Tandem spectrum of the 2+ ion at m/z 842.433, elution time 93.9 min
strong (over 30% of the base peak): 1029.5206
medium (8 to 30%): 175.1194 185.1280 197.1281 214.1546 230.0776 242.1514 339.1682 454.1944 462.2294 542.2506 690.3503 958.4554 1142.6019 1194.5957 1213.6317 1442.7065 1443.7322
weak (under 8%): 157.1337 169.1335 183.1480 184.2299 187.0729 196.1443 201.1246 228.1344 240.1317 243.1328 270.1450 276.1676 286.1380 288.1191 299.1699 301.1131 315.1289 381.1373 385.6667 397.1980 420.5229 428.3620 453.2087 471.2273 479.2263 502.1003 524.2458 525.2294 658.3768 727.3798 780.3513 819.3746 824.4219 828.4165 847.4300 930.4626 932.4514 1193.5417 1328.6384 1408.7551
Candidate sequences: {"QLNDALPIEIDGETR": "high, 99%"}
PTMs: none
Calculated monoisotopic mass: 1682.8475 Da
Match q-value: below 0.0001
Protein match: Uncharacterized protein (Rmet_4753, Q1LE11)
Location: 121-135
Precursor neutral mass: 1682.851 Da
Stretches of unproven order: Q1-L2, N3-D4, I10-D11, G12-E13
Assignments: y9 at 1029.5206 | y4 at 462.2294 | b4-17 at 454.1944 | y1 at 175.1194 | y13 at 1442.7065 | a2 at 214.1546 | y10 at 1142.6019 | internal ND at 230.0776 | b2 at 242.1514 | b3-17 at 339.1682 | y11 at 1213.6317 | internal AL at 185.1280 | y6 at 690.3503 | b5 at 542.2506 | internal NDA at 301.1131 | y2 at 276.1676 | b5-17 at 525.2294 | internal LN at 228.1344 | internal AL-28 at 157.1337 | internal DA at 187.0729 | y7 at 819.3746 | y8 at 932.4514 | internal IE at 243.1328 | internal IDG at 286.1380 | b4-18 at 453.2087 | b5-18 at 524.2458 | b4 at 471.2273 | internal GET at 288.1191

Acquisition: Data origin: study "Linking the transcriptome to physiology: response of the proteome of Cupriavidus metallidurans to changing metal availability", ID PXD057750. Organism: Cupriavidus metallidurans CH34. Experimental condition: medium: Tris-buffered mineral salt medium with sodium gluconate. Proteins were subjected to digestion with trypsin. Mass spectrometer: Orbitrap Exploris 480. Fragmentation method: HCD.